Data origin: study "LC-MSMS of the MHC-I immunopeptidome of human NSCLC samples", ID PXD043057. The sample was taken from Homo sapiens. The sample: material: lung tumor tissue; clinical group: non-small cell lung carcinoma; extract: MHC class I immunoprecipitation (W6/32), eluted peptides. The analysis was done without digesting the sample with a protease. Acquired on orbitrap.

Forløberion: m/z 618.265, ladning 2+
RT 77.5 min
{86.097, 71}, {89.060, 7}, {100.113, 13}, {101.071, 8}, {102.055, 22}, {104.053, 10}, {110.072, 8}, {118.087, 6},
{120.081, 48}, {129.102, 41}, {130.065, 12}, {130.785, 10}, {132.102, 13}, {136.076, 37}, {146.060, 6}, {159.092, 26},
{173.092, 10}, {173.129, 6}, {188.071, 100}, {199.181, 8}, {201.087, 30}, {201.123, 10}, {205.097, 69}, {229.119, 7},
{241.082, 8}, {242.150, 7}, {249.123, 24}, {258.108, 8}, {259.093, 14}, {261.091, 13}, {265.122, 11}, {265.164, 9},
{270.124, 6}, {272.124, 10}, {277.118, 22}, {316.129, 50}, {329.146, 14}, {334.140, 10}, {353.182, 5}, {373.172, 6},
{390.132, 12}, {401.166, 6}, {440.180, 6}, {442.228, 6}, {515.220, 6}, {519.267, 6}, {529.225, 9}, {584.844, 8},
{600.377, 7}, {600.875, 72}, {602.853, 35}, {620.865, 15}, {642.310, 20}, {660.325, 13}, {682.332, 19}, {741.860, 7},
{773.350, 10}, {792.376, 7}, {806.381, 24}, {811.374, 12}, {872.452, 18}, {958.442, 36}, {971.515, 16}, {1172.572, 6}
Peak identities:
mz,ion
205.097,y1 +W
334.140,y2 +E
201.087,b2 +AE
272.124,b3 +A
401.166,b4 +E
529.225,b5 +Q
642.310,b6 +L
773.350,b7 +M
316.129,y2-18
173.092,a2
373.172,a4
329.146,int. AEQ
390.132,int. MEE
442.228,int. AEQL
86.097,immonium L/I
101.071,immonium Q
102.055,immonium E
104.053,immonium M
159.092,immonium W
Match: AEAEQLMEEW - firm
Modified residues: none
Chemical formula: C53H78N12O20S
Theoretical neutral mass: 1234.5176 Da
Matched intensity: 34%
Cleavages seen: 8 of 9
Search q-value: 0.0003
Source protein: Protein flightless-1 homolog (FLII, Q13045)
Residues: 891-900
Taxon: Homo sapiens
Precursor neutral mass: 1234.515 Da